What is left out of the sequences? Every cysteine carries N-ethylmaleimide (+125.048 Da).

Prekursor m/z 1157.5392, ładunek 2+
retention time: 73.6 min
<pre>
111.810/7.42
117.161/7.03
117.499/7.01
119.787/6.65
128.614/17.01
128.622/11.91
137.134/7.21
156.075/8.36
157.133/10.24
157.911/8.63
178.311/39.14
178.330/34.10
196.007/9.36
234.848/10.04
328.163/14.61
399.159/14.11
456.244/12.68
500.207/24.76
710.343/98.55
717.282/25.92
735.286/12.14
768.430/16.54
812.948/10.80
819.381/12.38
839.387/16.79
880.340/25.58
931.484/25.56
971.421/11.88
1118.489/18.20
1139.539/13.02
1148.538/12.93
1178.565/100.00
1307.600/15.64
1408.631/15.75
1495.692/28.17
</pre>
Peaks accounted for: y10 (1178.565), y6 (710.343), y13 (1495.692), y4 (500.207), b11-H2O (1118.489), y7 (839.387), y12 (1408.631), y11 (1307.600), y3 (399.159), parent-H2O 2+ (1148.538), b5 (456.244), b8 (819.381), a2 (157.133), y1 (156.075)
Interpretation: ALGVDSFESTEPELEPITNEH (99%)
Modifications: none
Formula: C100H152N24O39
Calculated mass: 2313.0649 Da
Error: -0.4 ppm
Matched intensity: 55%
Precursor neutral mass: 2313.064 Da

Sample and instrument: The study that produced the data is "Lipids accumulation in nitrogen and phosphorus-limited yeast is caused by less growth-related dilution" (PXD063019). Species in the dataset: Yarrowia lipolytica and Rhodotorula toruloides. Experimental condition: strain: IFO0880; material: cells; method: label-free data-dependent acquisition, Orbitrap Fusion Lumos. Digestion of the proteins employed trypsin. The experiment used HCD for fragmentation.